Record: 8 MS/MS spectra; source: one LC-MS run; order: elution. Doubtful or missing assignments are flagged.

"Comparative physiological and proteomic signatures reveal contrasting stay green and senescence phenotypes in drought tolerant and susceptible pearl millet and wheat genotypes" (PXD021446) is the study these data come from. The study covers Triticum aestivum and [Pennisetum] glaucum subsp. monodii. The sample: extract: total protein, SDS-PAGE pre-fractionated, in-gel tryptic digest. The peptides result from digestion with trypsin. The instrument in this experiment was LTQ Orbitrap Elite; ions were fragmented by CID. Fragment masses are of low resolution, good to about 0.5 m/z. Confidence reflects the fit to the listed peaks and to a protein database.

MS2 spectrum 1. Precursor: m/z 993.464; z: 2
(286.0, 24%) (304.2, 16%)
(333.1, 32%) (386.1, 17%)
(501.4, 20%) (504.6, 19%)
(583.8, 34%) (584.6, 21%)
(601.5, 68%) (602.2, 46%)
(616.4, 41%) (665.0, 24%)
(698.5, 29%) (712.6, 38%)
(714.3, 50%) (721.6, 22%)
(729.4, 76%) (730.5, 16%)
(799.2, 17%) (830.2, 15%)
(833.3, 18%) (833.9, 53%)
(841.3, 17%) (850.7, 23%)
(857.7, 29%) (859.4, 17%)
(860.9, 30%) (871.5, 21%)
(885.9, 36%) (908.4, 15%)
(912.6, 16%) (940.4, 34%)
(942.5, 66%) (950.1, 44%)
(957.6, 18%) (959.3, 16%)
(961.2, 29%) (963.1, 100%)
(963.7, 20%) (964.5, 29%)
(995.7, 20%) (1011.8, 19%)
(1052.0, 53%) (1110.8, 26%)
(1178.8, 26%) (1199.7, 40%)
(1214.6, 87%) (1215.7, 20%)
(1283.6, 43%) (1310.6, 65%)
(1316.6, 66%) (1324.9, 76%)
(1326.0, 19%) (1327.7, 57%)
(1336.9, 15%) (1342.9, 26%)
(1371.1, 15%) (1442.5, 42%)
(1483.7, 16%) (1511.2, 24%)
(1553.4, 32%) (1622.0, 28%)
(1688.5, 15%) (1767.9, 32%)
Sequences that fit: no peptide assigned
Neutral mass: 1984.913 Da

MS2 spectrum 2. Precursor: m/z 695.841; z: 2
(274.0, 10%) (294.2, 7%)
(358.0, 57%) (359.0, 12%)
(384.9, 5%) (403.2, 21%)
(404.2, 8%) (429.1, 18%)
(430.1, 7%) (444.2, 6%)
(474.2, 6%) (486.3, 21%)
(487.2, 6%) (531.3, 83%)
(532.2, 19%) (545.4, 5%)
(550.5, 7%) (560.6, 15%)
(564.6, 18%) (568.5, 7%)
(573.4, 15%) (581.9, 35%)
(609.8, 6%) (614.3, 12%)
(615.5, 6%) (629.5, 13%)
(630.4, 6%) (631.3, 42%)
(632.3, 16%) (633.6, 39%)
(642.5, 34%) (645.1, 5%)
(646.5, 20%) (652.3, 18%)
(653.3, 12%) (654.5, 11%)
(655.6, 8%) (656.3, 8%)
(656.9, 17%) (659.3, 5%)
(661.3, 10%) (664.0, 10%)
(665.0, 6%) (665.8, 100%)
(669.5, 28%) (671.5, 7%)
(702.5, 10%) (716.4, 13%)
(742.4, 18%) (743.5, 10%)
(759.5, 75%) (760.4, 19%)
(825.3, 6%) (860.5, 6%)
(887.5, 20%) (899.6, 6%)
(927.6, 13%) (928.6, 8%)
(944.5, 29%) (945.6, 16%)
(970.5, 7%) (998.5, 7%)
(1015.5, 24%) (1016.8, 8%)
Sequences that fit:
#1 EVM(+15.99)AGQGK(+43.01)GAEVR (90%)
Calculated mass: 1389.6671 Da
Neutral mass: 1389.667 Da
Order not shown by the fragments: E11-R13
What each peak is:
(274.0, 10%) [none] (294.2, 7%) [none]
(358.0, 57%) [none] (359.0, 12%) [none]
(384.9, 5%) [none] (403.2, 21%) [y3]
(404.2, 8%) [y3+i] (429.1, 18%) [b4-H2O]
(430.1, 7%) [none] (444.2, 6%) [y8^2]
(474.2, 6%) [y4] (486.3, 21%) [b5-H2O]
(487.2, 6%) [none] (531.3, 83%) [y5]
(532.2, 19%) [y5+i] (545.4, 5%) [none]
(550.5, 7%) [none] (560.6, 15%) [none]
(564.6, 18%) [none] (568.5, 7%) [none]
(573.4, 15%) [none] (581.9, 35%) [y11^2]
(609.8, 6%) [none] (614.3, 12%) [b6-H2O]
(615.5, 6%) [b6-H2O+i] (629.5, 13%) [none]
(630.4, 6%) [none] (631.3, 42%) [y12^2]
(632.3, 16%) [none] (633.6, 39%) [none]
(642.5, 34%) [none] (645.1, 5%) [none]
(646.5, 20%) [none] (652.3, 18%) [none]
(653.3, 12%) [none] (654.5, 11%) [none]
(655.6, 8%) [none] (656.3, 8%) [none]
(656.9, 17%) [none] (659.3, 5%) [none]
(661.3, 10%) [a7] (664.0, 10%) [none]
(665.0, 6%) [none] (665.8, 100%) [none]
(669.5, 28%) [none] (671.5, 7%) [none]
(702.5, 10%) [y6] (716.4, 13%) [none]
(742.4, 18%) [y7-NH3] (743.5, 10%) [y7-NH3+i]
(759.5, 75%) [y7] (760.4, 19%) [y7+i]
(825.3, 6%) [none] (860.5, 6%) [b8]
(887.5, 20%) [y8] (899.6, 6%) [b9-H2O]
(927.6, 13%) [none] (928.6, 8%) [none]
(944.5, 29%) [y9] (945.6, 16%) [y9+i]
(970.5, 7%) [b10-H2O] (998.5, 7%) [y10-NH3]
(1015.5, 24%) [y10] (1016.8, 8%) [none]

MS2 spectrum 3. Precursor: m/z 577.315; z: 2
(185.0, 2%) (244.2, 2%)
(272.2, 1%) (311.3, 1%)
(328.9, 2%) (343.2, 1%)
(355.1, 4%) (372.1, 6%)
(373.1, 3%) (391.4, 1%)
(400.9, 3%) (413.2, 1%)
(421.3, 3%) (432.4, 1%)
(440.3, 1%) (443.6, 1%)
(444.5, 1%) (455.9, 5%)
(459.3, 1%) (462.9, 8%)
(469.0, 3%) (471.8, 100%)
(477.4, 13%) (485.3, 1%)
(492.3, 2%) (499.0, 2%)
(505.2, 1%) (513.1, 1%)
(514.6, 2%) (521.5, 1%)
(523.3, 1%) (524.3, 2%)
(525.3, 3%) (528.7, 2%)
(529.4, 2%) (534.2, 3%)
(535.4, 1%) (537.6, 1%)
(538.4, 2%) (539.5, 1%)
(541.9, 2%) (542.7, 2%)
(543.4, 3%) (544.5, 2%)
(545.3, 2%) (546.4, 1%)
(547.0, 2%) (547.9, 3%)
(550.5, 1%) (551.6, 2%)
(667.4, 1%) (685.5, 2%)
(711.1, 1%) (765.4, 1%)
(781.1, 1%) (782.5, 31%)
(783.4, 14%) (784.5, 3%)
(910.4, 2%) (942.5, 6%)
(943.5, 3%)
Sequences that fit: unknown
Neutral mass: 1152.615 Da

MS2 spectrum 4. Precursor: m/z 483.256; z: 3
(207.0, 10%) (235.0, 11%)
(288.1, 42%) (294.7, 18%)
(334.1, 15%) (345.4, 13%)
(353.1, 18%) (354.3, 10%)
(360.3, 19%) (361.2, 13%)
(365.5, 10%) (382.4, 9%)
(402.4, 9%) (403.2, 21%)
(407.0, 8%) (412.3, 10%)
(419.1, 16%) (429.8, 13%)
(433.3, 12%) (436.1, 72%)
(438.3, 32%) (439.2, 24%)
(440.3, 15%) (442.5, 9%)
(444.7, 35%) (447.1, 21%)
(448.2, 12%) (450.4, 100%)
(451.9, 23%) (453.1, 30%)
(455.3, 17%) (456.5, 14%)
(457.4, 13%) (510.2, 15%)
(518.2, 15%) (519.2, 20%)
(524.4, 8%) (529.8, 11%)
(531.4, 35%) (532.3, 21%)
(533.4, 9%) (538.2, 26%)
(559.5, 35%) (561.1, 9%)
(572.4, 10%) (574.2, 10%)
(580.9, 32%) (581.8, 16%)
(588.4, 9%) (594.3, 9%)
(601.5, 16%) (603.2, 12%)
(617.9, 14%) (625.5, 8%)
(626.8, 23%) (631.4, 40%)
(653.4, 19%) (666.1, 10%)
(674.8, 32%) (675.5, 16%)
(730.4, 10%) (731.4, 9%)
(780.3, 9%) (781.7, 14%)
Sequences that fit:
#1 VPFKTEDGK(+43.01)DLR (85%)
Calculated mass: 1446.7467 Da
Neutral mass: 1446.746 Da
Order not shown by the fragments: P2-T5, E6-D7, L11-R12
What each peak is:
(207.0, 10%) [none] (235.0, 11%) [none]
(288.1, 42%) [y2] (294.7, 18%) [none]
(334.1, 15%) [none] (345.4, 13%) [none]
(353.1, 18%) [none] (354.3, 10%) [none]
(360.3, 19%) [none] (361.2, 13%) [none]
(365.5, 10%) [none] (382.4, 9%) [none]
(402.4, 9%) [none] (403.2, 21%) [y3]
(407.0, 8%) [none] (412.3, 10%) [none]
(419.1, 16%) [none] (429.8, 13%) [none]
(433.3, 12%) [none] (436.1, 72%) [none]
(438.3, 32%) [y7^2] (439.2, 24%) [none]
(440.3, 15%) [none] (442.5, 9%) [none]
(444.7, 35%) [none] (447.1, 21%) [none]
(448.2, 12%) [none] (450.4, 100%) [y11^3]
(451.9, 23%) [none] (453.1, 30%) [none]
(455.3, 17%) [b4-NH3] (456.5, 14%) [none]
(457.4, 13%) [none] (510.2, 15%) [none]
(518.2, 15%) [none] (519.2, 20%) [none]
(524.4, 8%) [none] (529.8, 11%) [none]
(531.4, 35%) [none] (532.3, 21%) [none]
(533.4, 9%) [none] (538.2, 26%) [none]
(559.5, 35%) [none] (561.1, 9%) [none]
(572.4, 10%) [none] (574.2, 10%) [y4]
(580.9, 32%) [b10^2] (581.8, 16%) [none]
(588.4, 9%) [none] (594.3, 9%) [none]
(601.5, 16%) [none] (603.2, 12%) [none]
(617.9, 14%) [none] (625.5, 8%) [none]
(626.8, 23%) [none] (631.4, 40%) [y5]
(653.4, 19%) [none] (666.1, 10%) [none]
(674.8, 32%) [y11^2] (675.5, 16%) [none]
(730.4, 10%) [none] (731.4, 9%) [none]
(780.3, 9%) [none] (781.7, 14%) [none]

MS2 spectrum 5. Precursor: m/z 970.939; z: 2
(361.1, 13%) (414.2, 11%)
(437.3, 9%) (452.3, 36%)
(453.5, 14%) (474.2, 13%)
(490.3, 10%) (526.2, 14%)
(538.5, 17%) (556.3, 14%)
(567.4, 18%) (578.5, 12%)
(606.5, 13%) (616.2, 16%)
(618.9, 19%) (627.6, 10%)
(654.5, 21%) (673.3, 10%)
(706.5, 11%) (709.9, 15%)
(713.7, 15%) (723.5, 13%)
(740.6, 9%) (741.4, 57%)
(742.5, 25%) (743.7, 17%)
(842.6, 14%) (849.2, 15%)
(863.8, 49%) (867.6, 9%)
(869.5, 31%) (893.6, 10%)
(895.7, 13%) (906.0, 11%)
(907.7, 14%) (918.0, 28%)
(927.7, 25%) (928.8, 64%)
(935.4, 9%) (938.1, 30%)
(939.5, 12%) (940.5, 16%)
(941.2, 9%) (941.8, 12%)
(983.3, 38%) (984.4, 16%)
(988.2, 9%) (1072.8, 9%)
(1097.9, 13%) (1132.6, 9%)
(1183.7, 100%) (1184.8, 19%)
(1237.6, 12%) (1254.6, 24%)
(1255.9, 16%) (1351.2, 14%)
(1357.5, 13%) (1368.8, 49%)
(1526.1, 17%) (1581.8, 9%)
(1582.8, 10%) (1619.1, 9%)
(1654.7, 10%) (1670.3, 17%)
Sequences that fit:
#1 NTGSGGVNASLNQSSN(+0.98)GYGR (95%)
Calculated mass: 1939.8620 Da
Neutral mass: 1939.863 Da
Order not shown by the fragments: N1-T2, G3-S4, S10-L11, G17-R20
What each peak is:
(361.1, 13%) [none] (414.2, 11%) [none]
(437.3, 9%) [none] (452.3, 36%) [y4]
(453.5, 14%) [none] (474.2, 13%) [b6]
(490.3, 10%) [none] (526.2, 14%) [none]
(538.5, 17%) [none] (556.3, 14%) [b7-NH3]
(567.4, 18%) [y5] (578.5, 12%) [none]
(606.5, 13%) [none] (616.2, 16%) [none]
(618.9, 19%) [none] (627.6, 10%) [none]
(654.5, 21%) [y6] (673.3, 10%) [none]
(706.5, 11%) [none] (709.9, 15%) [none]
(713.7, 15%) [none] (723.5, 13%) [y7-H2O]
(740.6, 9%) [b9-H2O] (741.4, 57%) [y7]
(742.5, 25%) [y7+i] (743.7, 17%) [none]
(842.6, 14%) [none] (849.2, 15%) [none]
(863.8, 49%) [y18^2] (867.6, 9%) [none]
(869.5, 31%) [y8] (893.6, 10%) [none]
(895.7, 13%) [none] (906.0, 11%) [none]
(907.7, 14%) [none] (918.0, 28%) [none]
(927.7, 25%) [none] (928.8, 64%) [none]
(935.4, 9%) [none] (938.1, 30%) [none]
(939.5, 12%) [none] (940.5, 16%) [b11-H2O]
(941.2, 9%) [none] (941.8, 12%) [none]
(983.3, 38%) [y9] (984.4, 16%) [y9+i]
(988.2, 9%) [none] (1072.8, 9%) [none]
(1097.9, 13%) [none] (1132.6, 9%) [none]
(1183.7, 100%) [y11] (1184.8, 19%) [y11+i]
(1237.6, 12%) [y12-NH3] (1254.6, 24%) [y12]
(1255.9, 16%) [none] (1351.2, 14%) [none]
(1357.5, 13%) [none] (1368.8, 49%) [y13]
(1526.1, 17%) [none] (1581.8, 9%) [y16]
(1582.8, 10%) [y16+i] (1619.1, 9%) [none]
(1654.7, 10%) [none] (1670.3, 17%) [none]

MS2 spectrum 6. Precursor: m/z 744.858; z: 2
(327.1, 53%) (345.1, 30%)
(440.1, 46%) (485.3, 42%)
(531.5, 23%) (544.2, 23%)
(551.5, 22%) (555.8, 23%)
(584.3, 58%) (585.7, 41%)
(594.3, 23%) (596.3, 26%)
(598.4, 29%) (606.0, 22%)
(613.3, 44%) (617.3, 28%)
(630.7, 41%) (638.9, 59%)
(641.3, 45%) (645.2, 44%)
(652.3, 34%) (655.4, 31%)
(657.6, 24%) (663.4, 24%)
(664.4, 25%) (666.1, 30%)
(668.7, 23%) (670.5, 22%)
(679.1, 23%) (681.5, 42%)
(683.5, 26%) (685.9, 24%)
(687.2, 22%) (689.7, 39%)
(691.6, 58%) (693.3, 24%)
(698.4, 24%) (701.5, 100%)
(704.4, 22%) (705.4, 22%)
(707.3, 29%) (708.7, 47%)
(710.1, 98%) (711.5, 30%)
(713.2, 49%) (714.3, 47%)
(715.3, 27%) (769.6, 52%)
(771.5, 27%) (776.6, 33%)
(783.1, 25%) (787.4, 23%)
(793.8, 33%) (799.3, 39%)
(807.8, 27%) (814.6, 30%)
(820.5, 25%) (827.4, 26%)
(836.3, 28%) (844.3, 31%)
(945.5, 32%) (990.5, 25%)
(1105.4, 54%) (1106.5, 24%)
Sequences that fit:
#1 IVK(+43.01)DYNEYVM(+15.99)R (65%)
#2 (+43.01)-IVKDYNEYVM(+15.99)R (20%)
Same sequence; the site is what is uncertain.
Neutral mass: 1487.701 Da
What each peak is, taking the likeliest candidate:
(327.1, 53%) [none] (345.1, 30%) [none]
(440.1, 46%) [none] (485.3, 42%) [none]
(531.5, 23%) [none] (544.2, 23%) [none]
(551.5, 22%) [none] (555.8, 23%) [none]
(584.3, 58%) [y4] (585.7, 41%) [none]
(594.3, 23%) [none] (596.3, 26%) [none]
(598.4, 29%) [none] (606.0, 22%) [none]
(613.3, 44%) [none] (617.3, 28%) [none]
(630.7, 41%) [none] (638.9, 59%) [y9^2]
(641.3, 45%) [none] (645.2, 44%) [none]
(652.3, 34%) [none] (655.4, 31%) [none]
(657.6, 24%) [none] (663.4, 24%) [none]
(664.4, 25%) [none] (666.1, 30%) [none]
(668.7, 23%) [none] (670.5, 22%) [none]
(679.1, 23%) [none] (681.5, 42%) [none]
(683.5, 26%) [none] (685.9, 24%) [none]
(687.2, 22%) [none] (689.7, 39%) [none]
(691.6, 58%) [none] (693.3, 24%) [none]
(698.4, 24%) [none] (701.5, 100%) [none]
(704.4, 22%) [none] (705.4, 22%) [none]
(707.3, 29%) [none] (708.7, 47%) [none]
(710.1, 98%) [none] (711.5, 30%) [none]
(713.2, 49%) [y5] (714.3, 47%) [none]
(715.3, 27%) [none] (769.6, 52%) [none]
(771.5, 27%) [none] (776.6, 33%) [b6]
(783.1, 25%) [none] (787.4, 23%) [none]
(793.8, 33%) [none] (799.3, 39%) [none]
(807.8, 27%) [none] (814.6, 30%) [none]
(820.5, 25%) [none] (827.4, 26%) [y6]
(836.3, 28%) [none] (844.3, 31%) [none]
(945.5, 32%) [none] (990.5, 25%) [y7]
(1105.4, 54%) [y8] (1106.5, 24%) [y8+i]

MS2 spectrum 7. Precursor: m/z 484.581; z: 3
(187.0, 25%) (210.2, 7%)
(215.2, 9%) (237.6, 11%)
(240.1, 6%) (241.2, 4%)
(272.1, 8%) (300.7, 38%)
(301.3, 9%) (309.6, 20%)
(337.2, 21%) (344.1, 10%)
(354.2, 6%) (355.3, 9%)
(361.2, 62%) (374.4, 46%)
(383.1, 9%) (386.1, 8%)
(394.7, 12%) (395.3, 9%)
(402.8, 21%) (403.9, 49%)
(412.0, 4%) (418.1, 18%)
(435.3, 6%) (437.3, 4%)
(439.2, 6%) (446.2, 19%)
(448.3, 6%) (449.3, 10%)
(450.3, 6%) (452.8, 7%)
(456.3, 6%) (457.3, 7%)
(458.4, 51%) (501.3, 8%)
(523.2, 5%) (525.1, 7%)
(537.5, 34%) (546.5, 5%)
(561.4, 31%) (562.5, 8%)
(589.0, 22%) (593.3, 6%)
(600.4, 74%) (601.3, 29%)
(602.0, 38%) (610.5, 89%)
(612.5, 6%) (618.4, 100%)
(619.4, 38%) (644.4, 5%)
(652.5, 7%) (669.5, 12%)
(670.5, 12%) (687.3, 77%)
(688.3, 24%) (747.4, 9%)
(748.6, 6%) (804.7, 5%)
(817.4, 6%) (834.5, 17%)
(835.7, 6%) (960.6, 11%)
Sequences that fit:
#1 TIK(+43.01)DEGFGSLWR (90%)
Calculated mass: 1450.7205 Da
Neutral mass: 1450.721 Da
Order not shown by the fragments: T1-I2, K3-D4, S9-L10, W11-R12
What each peak is:
(187.0, 25%) [none] (210.2, 7%) [none]
(215.2, 9%) [b2] (237.6, 11%) [none]
(240.1, 6%) [none] (241.2, 4%) [none]
(272.1, 8%) [none] (300.7, 38%) [none]
(301.3, 9%) [none] (309.6, 20%) [y5^2]
(337.2, 21%) [none] (344.1, 10%) [b6^2 or y2-NH3]
(354.2, 6%) [none] (355.3, 9%) [none]
(361.2, 62%) [y2] (374.4, 46%) [none]
(383.1, 9%) [y6^2] (386.1, 8%) [none]
(394.7, 12%) [none] (395.3, 9%) [none]
(402.8, 21%) [y7-H2O^2] (403.9, 49%) [none]
(412.0, 4%) [y7^2] (418.1, 18%) [b7^2]
(435.3, 6%) [none] (437.3, 4%) [b8-H2O^2]
(439.2, 6%) [none] (446.2, 19%) [b8^2]
(448.3, 6%) [none] (449.3, 10%) [none]
(450.3, 6%) [none] (452.8, 7%) [none]
(456.3, 6%) [y3-H2O] (457.3, 7%) [y3-NH3]
(458.4, 51%) [none] (501.3, 8%) [b4]
(523.2, 5%) [none] (525.1, 7%) [none]
(537.5, 34%) [b10-H2O^2] (546.5, 5%) [b10^2]
(561.4, 31%) [y4] (562.5, 8%) [y4+i]
(589.0, 22%) [none] (593.3, 6%) [none]
(600.4, 74%) [y5-H2O] (601.3, 29%) [y5-H2O+i]
(602.0, 38%) [none] (610.5, 89%) [none]
(612.5, 6%) [none] (618.4, 100%) [y5]
(619.4, 38%) [none] (644.4, 5%) [none]
(652.5, 7%) [none] (669.5, 12%) [none]
(670.5, 12%) [none] (687.3, 77%) [b6]
(688.3, 24%) [b6+i] (747.4, 9%) [y6-H2O]
(748.6, 6%) [none] (804.7, 5%) [none]
(817.4, 6%) [b7-NH3] (834.5, 17%) [b7]
(835.7, 6%) [b7+i] (960.6, 11%) [none]

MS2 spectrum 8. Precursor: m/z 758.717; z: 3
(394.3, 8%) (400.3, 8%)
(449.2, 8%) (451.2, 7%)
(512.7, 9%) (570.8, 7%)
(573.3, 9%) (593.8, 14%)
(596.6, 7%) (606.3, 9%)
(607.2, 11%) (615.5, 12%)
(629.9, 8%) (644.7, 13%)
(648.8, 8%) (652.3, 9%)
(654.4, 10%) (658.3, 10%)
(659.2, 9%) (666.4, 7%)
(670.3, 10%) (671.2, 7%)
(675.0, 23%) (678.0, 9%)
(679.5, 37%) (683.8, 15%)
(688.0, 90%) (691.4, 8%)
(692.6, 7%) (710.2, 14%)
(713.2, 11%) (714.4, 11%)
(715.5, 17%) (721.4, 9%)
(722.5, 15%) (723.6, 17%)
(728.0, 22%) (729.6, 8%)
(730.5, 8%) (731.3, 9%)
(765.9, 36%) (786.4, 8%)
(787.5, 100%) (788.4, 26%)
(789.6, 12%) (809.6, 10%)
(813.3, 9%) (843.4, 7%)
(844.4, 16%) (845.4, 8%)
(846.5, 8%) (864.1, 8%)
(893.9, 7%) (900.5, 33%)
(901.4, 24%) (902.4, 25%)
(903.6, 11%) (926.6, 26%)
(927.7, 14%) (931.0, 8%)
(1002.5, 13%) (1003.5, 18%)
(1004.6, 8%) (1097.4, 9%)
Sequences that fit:
#1 VGDDGQQLIYNK(+43.01)LPSDIAER (40%)
#2 ETRVELRAGSTGDGGIGAWWR (5%)
The fragments do not clearly separate these candidates.
Neutral mass: 2273.129 Da
What each peak is, taking the likeliest candidate:
(394.3, 8%) [y7^2] (400.3, 8%) [none]
(449.2, 8%) [none] (451.2, 7%) [none]
(512.7, 9%) [none] (570.8, 7%) [none]
(573.3, 9%) [none] (593.8, 14%) [none]
(596.6, 7%) [none] (606.3, 9%) [none]
(607.2, 11%) [none] (615.5, 12%) [none]
(629.9, 8%) [none] (644.7, 13%) [none]
(648.8, 8%) [none] (652.3, 9%) [none]
(654.4, 10%) [none] (658.3, 10%) [none]
(659.2, 9%) [none] (666.4, 7%) [none]
(670.3, 10%) [none] (671.2, 7%) [none]
(675.0, 23%) [y11^2] (678.0, 9%) [none]
(679.5, 37%) [none] (683.8, 15%) [none]
(688.0, 90%) [b12^2] (691.4, 8%) [none]
(692.6, 7%) [none] (710.2, 14%) [none]
(713.2, 11%) [none] (714.4, 11%) [none]
(715.5, 17%) [none] (721.4, 9%) [none]
(722.5, 15%) [none] (723.6, 17%) [none]
(728.0, 22%) [none] (729.6, 8%) [none]
(730.5, 8%) [none] (731.3, 9%) [y12^2]
(765.9, 36%) [none] (786.4, 8%) [none]
(787.5, 100%) [y7] (788.4, 26%) [y7+i]
(789.6, 12%) [none] (809.6, 10%) [none]
(813.3, 9%) [b8] (843.4, 7%) [none]
(844.4, 16%) [none] (845.4, 8%) [none]
(846.5, 8%) [none] (864.1, 8%) [none]
(893.9, 7%) [b16^2] (900.5, 33%) [y8]
(901.4, 24%) [y8+i] (902.4, 25%) [none]
(903.6, 11%) [none] (926.6, 26%) [b9]
(927.7, 14%) [b9+i] (931.0, 8%) [none]
(1002.5, 13%) [none] (1003.5, 18%) [none]
(1004.6, 8%) [none] (1097.4, 9%) [none]